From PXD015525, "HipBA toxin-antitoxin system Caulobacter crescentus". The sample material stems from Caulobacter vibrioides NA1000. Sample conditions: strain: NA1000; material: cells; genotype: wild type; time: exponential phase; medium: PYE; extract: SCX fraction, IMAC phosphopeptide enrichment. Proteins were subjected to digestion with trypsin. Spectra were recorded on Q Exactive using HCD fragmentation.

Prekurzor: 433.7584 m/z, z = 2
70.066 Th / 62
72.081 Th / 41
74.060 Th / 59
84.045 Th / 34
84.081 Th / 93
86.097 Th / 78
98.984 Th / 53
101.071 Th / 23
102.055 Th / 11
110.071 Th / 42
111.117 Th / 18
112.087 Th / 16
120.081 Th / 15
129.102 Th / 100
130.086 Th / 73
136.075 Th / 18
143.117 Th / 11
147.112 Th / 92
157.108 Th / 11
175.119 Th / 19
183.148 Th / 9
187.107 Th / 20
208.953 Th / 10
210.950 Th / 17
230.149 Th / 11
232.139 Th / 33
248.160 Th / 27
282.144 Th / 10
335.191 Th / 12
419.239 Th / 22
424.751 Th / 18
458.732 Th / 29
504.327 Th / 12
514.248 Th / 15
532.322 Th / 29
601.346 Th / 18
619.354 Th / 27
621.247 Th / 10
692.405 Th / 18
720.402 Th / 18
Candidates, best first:
- RYVLSTK, 0.98
Modified residues: none; Calculated monoisotopic mass: 865.5022 Da; Error: +0.1 ppm; Intensity explained: 63%; Organism: Caulobacter vibrioides; Order not fixed by the main ion series: R1-V3
Fragment annotation: 72.081 (Imm-V), 74.060 (Imm-T), 84.081 (Imm-K-NH3), 86.097 (Imm-L/I), 112.087 (Imm-R-NH3), 129.102 (y1-H2O), 130.086 (y1-NH3), 136.075 (Imm-Y), 147.112 (y1), 230.149 (y2-H2O), 248.160 (y2), 335.191 (y3), 419.239 (b3), 424.751 (prec-H2O++), 504.327 (a4), 532.322 (b4), 601.346 (b5-H2O), 619.354 (b5), 692.405 (a6), 720.402 (b6)